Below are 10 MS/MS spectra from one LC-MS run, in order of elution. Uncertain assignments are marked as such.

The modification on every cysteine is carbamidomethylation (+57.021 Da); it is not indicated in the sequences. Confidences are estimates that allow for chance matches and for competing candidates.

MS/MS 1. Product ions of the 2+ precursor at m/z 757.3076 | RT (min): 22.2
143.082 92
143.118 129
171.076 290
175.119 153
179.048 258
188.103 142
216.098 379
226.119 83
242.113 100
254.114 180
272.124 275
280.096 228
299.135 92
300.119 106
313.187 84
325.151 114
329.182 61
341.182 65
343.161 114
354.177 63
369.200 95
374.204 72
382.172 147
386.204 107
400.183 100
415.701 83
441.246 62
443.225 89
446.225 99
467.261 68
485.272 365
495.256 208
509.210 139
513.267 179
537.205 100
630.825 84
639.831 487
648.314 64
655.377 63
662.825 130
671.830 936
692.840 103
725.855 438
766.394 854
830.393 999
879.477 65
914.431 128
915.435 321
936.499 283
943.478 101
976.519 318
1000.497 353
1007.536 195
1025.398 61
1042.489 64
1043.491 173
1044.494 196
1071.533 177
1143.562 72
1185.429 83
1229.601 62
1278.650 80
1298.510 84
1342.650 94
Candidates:
  SQLCECDKAAATC (prob. 65%)
Labelled peaks:
143.082 92 unknown
143.118 129 unknown
171.076 290 unknown
175.119 153 unknown
179.048 258 y1+
188.103 142 a2+
216.098 379 b2+
226.119 83 unknown
242.113 100 unknown
254.114 180 unknown
272.124 275 unknown
280.096 228 y2+
299.135 92 unknown
300.119 106 unknown
313.187 84 unknown
325.151 114 unknown
329.182 61 b3+
341.182 65 unknown
343.161 114 unknown
354.177 63 unknown
369.200 95 unknown
374.204 72 unknown
382.172 147 unknown
386.204 107 unknown
400.183 100 unknown
415.701 83 unknown
441.246 62 unknown
443.225 89 unknown
446.225 99 unknown
467.261 68 unknown
485.272 365 unknown
495.256 208 unknown
509.210 139 unknown
513.267 179 unknown
537.205 100 unknown
630.825 84 unknown
639.831 487 unknown
648.314 64 unknown
655.377 63 unknown
662.825 130 unknown
671.830 936 unknown
692.840 103 unknown
725.855 438 unknown
766.394 854 unknown
830.393 999 unknown
879.477 65 unknown
914.431 128 unknown
915.435 321 unknown
936.499 283 unknown
943.478 101 unknown
976.519 318 unknown
1000.497 353 unknown
1007.536 195 unknown
1025.398 61 y9+
1042.489 64 unknown
1043.491 173 unknown
1044.494 196 unknown
1071.533 177 unknown
1143.562 72 unknown
1185.429 83 y10+
1229.601 62 unknown
1278.650 80 unknown
1298.510 84 y11+
1342.650 94 unknown

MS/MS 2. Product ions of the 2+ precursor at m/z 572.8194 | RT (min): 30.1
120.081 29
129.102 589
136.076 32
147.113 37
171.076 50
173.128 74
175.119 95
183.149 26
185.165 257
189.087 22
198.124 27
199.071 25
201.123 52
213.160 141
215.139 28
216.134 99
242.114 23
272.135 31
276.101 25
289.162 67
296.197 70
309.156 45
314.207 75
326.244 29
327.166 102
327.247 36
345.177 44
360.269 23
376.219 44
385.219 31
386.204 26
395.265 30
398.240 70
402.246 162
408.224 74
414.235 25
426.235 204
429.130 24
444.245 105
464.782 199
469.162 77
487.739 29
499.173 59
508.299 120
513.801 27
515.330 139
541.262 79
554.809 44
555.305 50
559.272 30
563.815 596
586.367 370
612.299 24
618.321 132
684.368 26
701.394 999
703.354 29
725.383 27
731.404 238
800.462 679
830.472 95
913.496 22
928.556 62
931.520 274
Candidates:
  ESKVDAILNR (prob. 99%)
Calculated mass: 1143.6248 Da; Mass error: -0.5 ppm; Share of listed intensity explained: 60%; Residues the ladder does not order: none
Labelled peaks:
120.081 29 unknown
129.102 589 unknown
136.076 32 unknown
147.113 37 unknown
171.076 50 unknown
173.128 74 unknown
175.119 95 y1+
183.149 26 unknown
185.165 257 unknown
189.087 22 a2+
198.124 27 internal-SK-H2O
199.071 25 b2-H2O+
201.123 52 unknown
213.160 141 unknown
215.139 28 unknown
216.134 99 internal-SK
242.114 23 unknown
272.135 31 y2-NH3+
276.101 25 unknown
289.162 67 y2+
296.197 70 unknown
309.156 45 unknown
314.207 75 unknown
326.244 29 unknown
327.166 102 b3-H2O+
327.247 36 unknown
345.177 44 b3+
360.269 23 unknown
376.219 44 unknown
385.219 31 y3-NH3+
386.204 26 unknown
395.265 30 unknown
398.240 70 unknown
402.246 162 y3+
408.224 74 unknown
414.235 25 internal-KVDA
426.235 204 b4-H2O+
429.130 24 unknown
444.245 105 b4+
464.782 199 y8++
469.162 77 unknown
487.739 29 unknown
499.173 59 unknown
508.299 120 y9++
513.801 27 unknown
515.330 139 y4+
541.262 79 b5-H2O+
554.809 44 unknown
555.305 50 unknown
559.272 30 b5+
563.815 596 p-H2O++
586.367 370 y5+
612.299 24 b6-H2O+
618.321 132 unknown
684.368 26 y6-NH3+
701.394 999 y6+
703.354 29 unknown
725.383 27 b7-H2O+
731.404 238 unknown
800.462 679 y7+
830.472 95 unknown
913.496 22 unknown
928.556 62 y8+
931.520 274 unknown

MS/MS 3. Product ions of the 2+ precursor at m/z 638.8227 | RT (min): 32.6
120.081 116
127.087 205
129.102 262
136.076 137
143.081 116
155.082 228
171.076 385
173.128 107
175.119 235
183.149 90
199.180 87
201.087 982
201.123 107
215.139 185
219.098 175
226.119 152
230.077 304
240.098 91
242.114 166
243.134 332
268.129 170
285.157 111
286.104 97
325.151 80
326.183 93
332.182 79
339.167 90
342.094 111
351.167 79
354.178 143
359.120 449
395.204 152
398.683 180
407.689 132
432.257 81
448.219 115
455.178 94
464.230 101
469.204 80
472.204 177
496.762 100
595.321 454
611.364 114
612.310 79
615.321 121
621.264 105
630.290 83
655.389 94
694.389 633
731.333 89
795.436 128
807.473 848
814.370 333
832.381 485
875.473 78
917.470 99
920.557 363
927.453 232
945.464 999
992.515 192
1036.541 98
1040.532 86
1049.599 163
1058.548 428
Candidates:
  KDGNASGTTLLEA (prob. 90%)
Calculated mass: 1275.6307 Da; Mass error: +0.1 ppm; Share of listed intensity explained: 34%; Residues the ladder does not order: K1-G7, E12-A13
Labelled peaks:
120.081 116 unknown
127.087 205 unknown
129.102 262 unknown
136.076 137 unknown
143.081 116 unknown
155.082 228 unknown
171.076 385 unknown
173.128 107 unknown
175.119 235 unknown
183.149 90 unknown
199.180 87 unknown
201.087 982 y2-H2O+
201.123 107 unknown
215.139 185 unknown
219.098 175 y2+
226.119 152 b2-H2O+
230.077 304 unknown
240.098 91 unknown
242.114 166 unknown
243.134 332 unknown
268.129 170 unknown
285.157 111 unknown
286.104 97 unknown
325.151 80 unknown
326.183 93 unknown
332.182 79 y3+
339.167 90 unknown
342.094 111 unknown
351.167 79 unknown
354.178 143 unknown
359.120 449 unknown
395.204 152 unknown
398.683 180 unknown
407.689 132 b9-H2O++
432.257 81 unknown
448.219 115 unknown
455.178 94 unknown
464.230 101 b10-H2O++
469.204 80 b5-NH3+
472.204 177 unknown
496.762 100 unknown
595.321 454 unknown
611.364 114 unknown
612.310 79 unknown
615.321 121 unknown
621.264 105 unknown
630.290 83 b7+
655.389 94 unknown
694.389 633 unknown
731.333 89 b8+
795.436 128 unknown
807.473 848 unknown
814.370 333 b9-H2O+
832.381 485 b9+
875.473 78 unknown
917.470 99 a10+
920.557 363 unknown
927.453 232 b10-H2O+
945.464 999 b10+
992.515 192 unknown
1036.541 98 unknown
1040.532 86 b11-H2O+
1049.599 163 unknown
1058.548 428 b11+

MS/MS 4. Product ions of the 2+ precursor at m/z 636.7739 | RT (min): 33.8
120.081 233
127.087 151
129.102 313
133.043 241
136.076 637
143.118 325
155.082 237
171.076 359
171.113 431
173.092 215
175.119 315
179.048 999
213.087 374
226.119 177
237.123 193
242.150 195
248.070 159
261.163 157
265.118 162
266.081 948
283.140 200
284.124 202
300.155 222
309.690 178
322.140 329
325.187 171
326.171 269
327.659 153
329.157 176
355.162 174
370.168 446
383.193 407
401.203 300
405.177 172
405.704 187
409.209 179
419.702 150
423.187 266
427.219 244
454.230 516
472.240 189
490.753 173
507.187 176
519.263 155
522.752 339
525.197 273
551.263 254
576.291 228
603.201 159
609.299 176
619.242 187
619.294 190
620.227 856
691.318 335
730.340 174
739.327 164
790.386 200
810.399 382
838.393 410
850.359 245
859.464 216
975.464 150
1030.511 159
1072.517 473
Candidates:
  TGYTPDITGTSC (prob. 85%)
Calculated mass: 1271.5340 Da; Mass error: -0.6 ppm; Share of listed intensity explained: 28%; Residues the ladder does not order: T1-Y3, P5-I7, T8-T10
Labelled peaks:
120.081 233 unknown
127.087 151 unknown
129.102 313 unknown
133.043 241 imm C(cam)
136.076 637 imm Y
143.118 325 unknown
155.082 237 unknown
171.076 359 unknown
171.113 431 unknown
173.092 215 unknown
175.119 315 unknown
179.048 999 y1+
213.087 374 unknown
226.119 177 unknown
237.123 193 unknown
242.150 195 unknown
248.070 159 y2-H2O+
261.163 157 unknown
265.118 162 unknown
266.081 948 y2+
283.140 200 unknown
284.124 202 unknown
300.155 222 unknown
309.690 178 unknown
322.140 329 b3+
325.187 171 unknown
326.171 269 internal-PDI
327.659 153 unknown
329.157 176 unknown
355.162 174 unknown
370.168 446 unknown
383.193 407 unknown
401.203 300 unknown
405.177 172 b4-H2O+
405.704 187 unknown
409.209 179 unknown
419.702 150 unknown
423.187 266 b4+
427.219 244 internal-TPDI
454.230 516 unknown
472.240 189 unknown
490.753 173 unknown
507.187 176 y5-H2O+
519.263 155 unknown
522.752 339 unknown
525.197 273 y5+
551.263 254 unknown
576.291 228 unknown
603.201 159 unknown
609.299 176 unknown
619.242 187 unknown
619.294 190 unknown
620.227 856 unknown
691.318 335 unknown
730.340 174 b7-H2O+
739.327 164 unknown
790.386 200 unknown
810.399 382 unknown
838.393 410 unknown
850.359 245 y8+
859.464 216 unknown
975.464 150 unknown
1030.511 159 unknown
1072.517 473 unknown

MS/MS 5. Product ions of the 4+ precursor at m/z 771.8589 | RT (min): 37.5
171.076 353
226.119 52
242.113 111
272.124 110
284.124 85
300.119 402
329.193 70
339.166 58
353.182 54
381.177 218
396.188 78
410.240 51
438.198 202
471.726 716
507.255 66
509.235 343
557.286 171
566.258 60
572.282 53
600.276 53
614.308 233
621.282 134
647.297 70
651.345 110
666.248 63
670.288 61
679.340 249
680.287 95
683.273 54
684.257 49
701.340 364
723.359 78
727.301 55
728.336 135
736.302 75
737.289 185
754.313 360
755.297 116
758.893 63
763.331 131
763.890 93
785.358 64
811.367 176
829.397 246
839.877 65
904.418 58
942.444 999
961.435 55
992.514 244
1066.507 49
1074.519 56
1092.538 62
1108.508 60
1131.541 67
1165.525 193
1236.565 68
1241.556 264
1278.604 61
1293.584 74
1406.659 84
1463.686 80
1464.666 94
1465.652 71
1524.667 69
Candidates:
  GLP(+15.99)GPP(+15.99)GAP(+15.99)GPQGFQGPPGEP(+15.99)GEP(+15.99)GASGPMGPR (prob. 30%)
Labelled peaks:
171.076 353 internal-P(+15.99)G
226.119 52 internal-PQ
242.113 111 internal-P(+15.99)GA
272.124 110 unknown
284.124 85 internal-PGE
300.119 402 internal-GEP(+15.99)
329.193 70 y3+
339.166 58 internal-PP(+15.99)GA
353.182 54 unknown
381.177 218 internal-P(+15.99)GPP(+15.99)
396.188 78 internal-P(+15.99)GPQ
410.240 51 unknown
438.198 202 internal-P(+15.99)GPP(+15.99)G
471.726 716 y10++
507.255 66 unknown
509.235 343 internal-P(+15.99)GPP(+15.99)GA
557.286 171 y5+
566.258 60 unknown
572.282 53 unknown
600.276 53 internal-P(+15.99)GPQGF
614.308 233 y6+
621.282 134 y13++
647.297 70 unknown
651.345 110 a8+
666.248 63 unknown
670.288 61 unknown
679.340 249 b8+
680.287 95 unknown
683.273 54 unknown
684.257 49 unknown
701.340 364 y7+
723.359 78 unknown
727.301 55 unknown
728.336 135 unknown
736.302 75 unknown
737.289 185 unknown
754.313 360 unknown
755.297 116 unknown
758.893 63 unknown
763.331 131 unknown
763.890 93 unknown
785.358 64 unknown
811.367 176 y17++
829.397 246 y9+
839.877 65 y18++
904.418 58 unknown
942.444 999 y10+
961.435 55 unknown
992.514 244 unknown
1066.507 49 unknown
1074.519 56 b12+
1092.538 62 unknown
1108.508 60 unknown
1131.541 67 b13+
1165.525 193 unknown
1236.565 68 unknown
1241.556 264 y13+
1278.604 61 b14+
1293.584 74 unknown
1406.659 84 b15+
1463.686 80 b16+
1464.666 94 unknown
1465.652 71 unknown
1524.667 69 y16+

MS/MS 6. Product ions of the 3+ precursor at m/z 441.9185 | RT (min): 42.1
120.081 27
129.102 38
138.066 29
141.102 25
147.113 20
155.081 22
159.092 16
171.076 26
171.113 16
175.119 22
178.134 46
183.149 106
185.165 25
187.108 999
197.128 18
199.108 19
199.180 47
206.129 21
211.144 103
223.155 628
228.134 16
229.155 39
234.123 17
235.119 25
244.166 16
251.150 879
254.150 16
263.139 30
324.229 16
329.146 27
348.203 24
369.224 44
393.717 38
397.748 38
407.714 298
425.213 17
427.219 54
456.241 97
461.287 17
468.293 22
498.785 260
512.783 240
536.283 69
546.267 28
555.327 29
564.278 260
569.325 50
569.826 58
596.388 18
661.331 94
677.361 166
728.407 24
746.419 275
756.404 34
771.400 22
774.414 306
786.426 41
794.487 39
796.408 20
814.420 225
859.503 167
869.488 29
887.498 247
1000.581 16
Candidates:
  HLPTLDHPIIPA (prob. 95%)
Calculated mass: 1322.7347 Da; Mass error: -0.8 ppm; Share of listed intensity explained: 66%; Residues the ladder does not order: H1-L2, T4-D6, P11-A12
Labelled peaks:
120.081 27 unknown
129.102 38 unknown
138.066 29 unknown
141.102 25 unknown
147.113 20 unknown
155.081 22 unknown
159.092 16 unknown
171.076 26 unknown
171.113 16 internal-PT-CO
175.119 22 unknown
178.134 46 unknown
183.149 106 internal-LP-CO
185.165 25 unknown
187.108 999 y2+
197.128 18 unknown
199.108 19 internal-PT
199.180 47 unknown
206.129 21 unknown
211.144 103 internal-LP
223.155 628 a2+
228.134 16 unknown
229.155 39 unknown
234.123 17 unknown
235.119 25 internal-HP
244.166 16 unknown
251.150 879 b2+
254.150 16 unknown
263.139 30 unknown
324.229 16 internal-PII
329.146 27 unknown
348.203 24 b3+
369.224 44 unknown
393.717 38 unknown
397.748 38 unknown
407.714 298 b7++
425.213 17 unknown
427.219 54 internal-PTLD
456.241 97 b8++
461.287 17 internal-HPII
468.293 22 unknown
498.785 260 unknown
512.783 240 b9++
536.283 69 unknown
546.267 28 unknown
555.327 29 unknown
564.278 260 internal-PTLDH
569.325 50 b10++
569.826 58 b10++ 13C
596.388 18 unknown
661.331 94 internal-PTLDHP
677.361 166 b6+
728.407 24 unknown
746.419 275 unknown
756.404 34 unknown
771.400 22 unknown
774.414 306 unknown
786.426 41 a7+
794.487 39 unknown
796.408 20 b7-H2O+
814.420 225 b7+
859.503 167 unknown
869.488 29 unknown
887.498 247 unknown
1000.581 16 unknown

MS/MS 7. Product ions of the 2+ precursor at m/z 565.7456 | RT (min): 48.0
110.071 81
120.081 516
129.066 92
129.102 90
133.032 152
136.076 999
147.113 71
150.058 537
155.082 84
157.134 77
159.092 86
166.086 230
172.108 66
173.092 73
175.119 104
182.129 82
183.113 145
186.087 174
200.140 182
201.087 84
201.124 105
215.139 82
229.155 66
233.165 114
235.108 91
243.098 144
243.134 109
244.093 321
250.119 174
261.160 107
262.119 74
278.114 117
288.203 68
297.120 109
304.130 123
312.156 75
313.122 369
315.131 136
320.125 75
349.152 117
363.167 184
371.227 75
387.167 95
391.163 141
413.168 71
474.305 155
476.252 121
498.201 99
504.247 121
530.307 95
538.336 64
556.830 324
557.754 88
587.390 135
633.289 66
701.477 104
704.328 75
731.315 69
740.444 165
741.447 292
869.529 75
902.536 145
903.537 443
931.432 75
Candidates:
  AGDFLEANYM (prob. 99%)
Calculated mass: 1129.4750 Da; Mass error: +1.4 ppm; Share of listed intensity explained: 42%; Residues the ladder does not order: A1-G2
Labelled peaks:
110.071 81 unknown
120.081 516 imm F
129.066 92 b2+
129.102 90 unknown
133.032 152 unknown
136.076 999 imm Y
147.113 71 unknown
150.058 537 y1+
155.082 84 unknown
157.134 77 unknown
159.092 86 unknown
166.086 230 unknown
172.108 66 unknown
173.092 73 unknown
175.119 104 unknown
182.129 82 unknown
183.113 145 unknown
186.087 174 unknown
200.140 182 unknown
201.087 84 unknown
201.124 105 unknown
215.139 82 unknown
229.155 66 unknown
233.165 114 unknown
235.108 91 unknown
243.098 144 unknown
243.134 109 unknown
244.093 321 b3+
250.119 174 unknown
261.160 107 unknown
262.119 74 unknown
278.114 117 unknown
288.203 68 unknown
297.120 109 internal-EAN-H2O
304.130 123 unknown
312.156 75 unknown
313.122 369 y2+
315.131 136 internal-EAN
320.125 75 internal-GDF
349.152 117 internal-ANY
363.167 184 a4+
371.227 75 unknown
387.167 95 unknown
391.163 141 b4+
413.168 71 unknown
474.305 155 unknown
476.252 121 a5+
498.201 99 y4+
504.247 121 b5+
530.307 95 unknown
538.336 64 unknown
556.830 324 unknown
557.754 88 unknown
587.390 135 unknown
633.289 66 b6+
701.477 104 unknown
704.328 75 b7+
731.315 69 unknown
740.444 165 unknown
741.447 292 unknown
869.529 75 unknown
902.536 145 unknown
903.537 443 unknown
931.432 75 unknown

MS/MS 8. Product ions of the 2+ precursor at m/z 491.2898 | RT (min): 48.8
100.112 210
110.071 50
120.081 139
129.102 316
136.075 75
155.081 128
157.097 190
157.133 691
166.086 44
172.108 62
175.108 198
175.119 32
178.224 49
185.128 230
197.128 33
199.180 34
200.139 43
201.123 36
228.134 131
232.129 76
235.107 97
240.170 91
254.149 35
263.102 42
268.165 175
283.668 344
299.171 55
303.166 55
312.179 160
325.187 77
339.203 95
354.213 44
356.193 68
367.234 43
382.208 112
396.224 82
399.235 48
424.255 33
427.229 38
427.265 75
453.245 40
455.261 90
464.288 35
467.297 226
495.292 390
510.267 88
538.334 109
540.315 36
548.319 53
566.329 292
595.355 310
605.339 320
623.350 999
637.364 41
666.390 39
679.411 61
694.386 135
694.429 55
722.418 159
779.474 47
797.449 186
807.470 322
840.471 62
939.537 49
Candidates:
  LAGGGVLGPAGL (prob. 75%)
Labelled peaks:
100.112 210 unknown
110.071 50 unknown
120.081 139 unknown
129.102 316 unknown
136.075 75 unknown
155.081 128 unknown
157.097 190 unknown
157.133 691 a2+
166.086 44 unknown
172.108 62 unknown
175.108 198 unknown
175.119 32 unknown
178.224 49 unknown
185.128 230 b2+
197.128 33 unknown
199.180 34 unknown
200.139 43 unknown
201.123 36 unknown
228.134 131 unknown
232.129 76 unknown
235.107 97 unknown
240.170 91 unknown
254.149 35 unknown
263.102 42 unknown
268.165 175 unknown
283.668 344 unknown
299.171 55 b4+
303.166 55 unknown
312.179 160 unknown
325.187 77 unknown
339.203 95 y4-H2O+
354.213 44 unknown
356.193 68 b5+
367.234 43 unknown
382.208 112 unknown
396.224 82 unknown
399.235 48 unknown
424.255 33 unknown
427.229 38 unknown
427.265 75 a6+
453.245 40 unknown
455.261 90 b6+
464.288 35 unknown
467.297 226 unknown
495.292 390 unknown
510.267 88 unknown
538.334 109 unknown
540.315 36 unknown
548.319 53 unknown
566.329 292 unknown
595.355 310 unknown
605.339 320 unknown
623.350 999 unknown
637.364 41 unknown
666.390 39 unknown
679.411 61 unknown
694.386 135 unknown
694.429 55 unknown
722.418 159 b9+
779.474 47 unknown
797.449 186 y10+
807.470 322 unknown
840.471 62 unknown
939.537 49 unknown

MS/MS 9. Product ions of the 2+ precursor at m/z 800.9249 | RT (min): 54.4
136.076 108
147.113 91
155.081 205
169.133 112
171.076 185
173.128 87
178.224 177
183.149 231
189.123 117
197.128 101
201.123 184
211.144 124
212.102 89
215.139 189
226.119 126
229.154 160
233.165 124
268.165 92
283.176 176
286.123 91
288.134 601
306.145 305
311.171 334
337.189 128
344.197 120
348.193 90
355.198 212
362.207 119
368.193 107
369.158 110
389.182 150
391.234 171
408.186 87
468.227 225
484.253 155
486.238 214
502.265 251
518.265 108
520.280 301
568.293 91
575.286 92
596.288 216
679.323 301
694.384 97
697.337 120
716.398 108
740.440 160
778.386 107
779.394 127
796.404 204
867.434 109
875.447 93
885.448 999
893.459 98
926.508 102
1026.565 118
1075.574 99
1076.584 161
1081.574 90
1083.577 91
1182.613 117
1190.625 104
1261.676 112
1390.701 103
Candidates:
  ASFITPVPGGVGPMTVA (prob. 90%)
Calculated mass: 1599.8331 Da; Mass error: +1.4 ppm; Share of listed intensity explained: 41%; Residues the ladder does not order: A1-F3, P6-V7, P8-V11, P13-T15, V16-A17
Labelled peaks:
136.076 108 unknown
147.113 91 unknown
155.081 205 unknown
169.133 112 unknown
171.076 185 unknown
173.128 87 unknown
178.224 177 unknown
183.149 231 unknown
189.123 117 y2+
197.128 101 unknown
201.123 184 unknown
211.144 124 unknown
212.102 89 internal-PGG
215.139 189 unknown
226.119 126 unknown
229.154 160 unknown
233.165 124 unknown
268.165 92 unknown
283.176 176 unknown
286.123 91 internal-GPM
288.134 601 b3-H2O+
306.145 305 b3+
311.171 334 internal-VPGG
337.189 128 unknown
344.197 120 internal-FIT-H2O
348.193 90 internal-SFI
355.198 212 unknown
362.207 119 internal-FIT
368.193 107 internal-PGGVG
369.158 110 unknown
389.182 150 unknown
391.234 171 unknown
408.186 87 unknown
468.227 225 unknown
484.253 155 unknown
486.238 214 unknown
502.265 251 b5-H2O+
518.265 108 y5+
520.280 301 b5+
568.293 91 unknown
575.286 92 y6+
596.288 216 unknown
679.323 301 unknown
694.384 97 unknown
697.337 120 unknown
716.398 108 b7+
740.440 160 unknown
778.386 107 unknown
779.394 127 unknown
796.404 204 unknown
867.434 109 y10-H2O+
875.447 93 unknown
885.448 999 y10+
893.459 98 unknown
926.508 102 unknown
1026.565 118 b11+
1075.574 99 unknown
1076.584 161 unknown
1081.574 90 y12+
1083.577 91 b12+
1182.613 117 y13+
1190.625 104 unknown
1261.676 112 unknown
1390.701 103 unknown

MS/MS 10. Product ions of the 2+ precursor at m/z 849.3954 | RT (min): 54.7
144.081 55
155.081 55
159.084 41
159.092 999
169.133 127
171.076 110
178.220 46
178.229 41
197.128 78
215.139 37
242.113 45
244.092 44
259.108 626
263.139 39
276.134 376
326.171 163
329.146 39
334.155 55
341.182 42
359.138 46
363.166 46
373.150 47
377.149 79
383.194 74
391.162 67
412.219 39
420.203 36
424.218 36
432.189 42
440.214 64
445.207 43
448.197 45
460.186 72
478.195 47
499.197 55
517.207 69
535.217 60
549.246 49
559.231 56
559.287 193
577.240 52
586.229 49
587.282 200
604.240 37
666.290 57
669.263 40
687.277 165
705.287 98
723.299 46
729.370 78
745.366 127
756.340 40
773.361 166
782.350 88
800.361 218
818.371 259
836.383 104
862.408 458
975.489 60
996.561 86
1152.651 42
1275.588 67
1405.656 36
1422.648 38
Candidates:
  SGMTTGSTLPVEGGFWA (prob. 99%)
Calculated mass: 1696.7767 Da; Mass error: -0.3 ppm; Share of listed intensity explained: 57%; Residues the ladder does not order: S1-T4, S7-T8, P10-V11, E12-G14, W16-A17
Labelled peaks:
144.081 55 unknown
155.081 55 unknown
159.084 41 unknown
159.092 999 imm W
169.133 127 internal-PV-CO
171.076 110 unknown
178.220 46 unknown
178.229 41 unknown
197.128 78 internal-PV
215.139 37 internal-TL
242.113 45 unknown
244.092 44 internal-EGG
259.108 626 unknown
263.139 39 unknown
276.134 376 y2+
326.171 163 internal-PVE
329.146 39 unknown
334.155 55 internal-FW
341.182 42 unknown
359.138 46 b4-H2O+
363.166 46 unknown
373.150 47 unknown
377.149 79 b4+
383.194 74 internal-PVEG
391.162 67 internal-GMTT
412.219 39 unknown
420.203 36 unknown
424.218 36 unknown
432.189 42 unknown
440.214 64 internal-PVEGG
445.207 43 unknown
448.197 45 internal-GGFW
460.186 72 b5-H2O+
478.195 47 b5+
499.197 55 unknown
517.207 69 b6-H2O+
535.217 60 b6+
549.246 49 unknown
559.231 56 unknown
559.287 193 unknown
577.240 52 unknown
586.229 49 unknown
587.282 200 internal-PVEGGF
604.240 37 b7-H2O+
666.290 57 y6+
669.263 40 unknown
687.277 165 unknown
705.287 98 b8-H2O+
723.299 46 b8+
729.370 78 unknown
745.366 127 unknown
756.340 40 unknown
773.361 166 unknown
782.350 88 unknown
800.361 218 unknown
818.371 259 b9-H2O+
836.383 104 b9+
862.408 458 y8+
975.489 60 y9+
996.561 86 unknown
1152.651 42 unknown
1275.588 67 b14+
1405.656 36 unknown
1422.648 38 b15+

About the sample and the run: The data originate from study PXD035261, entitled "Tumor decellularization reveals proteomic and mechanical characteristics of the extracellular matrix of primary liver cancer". Sample species: Homo sapiens. Digestion protease: trypsin. Instrument = Orbitrap Fusion Lumos; fragmentation = HCD.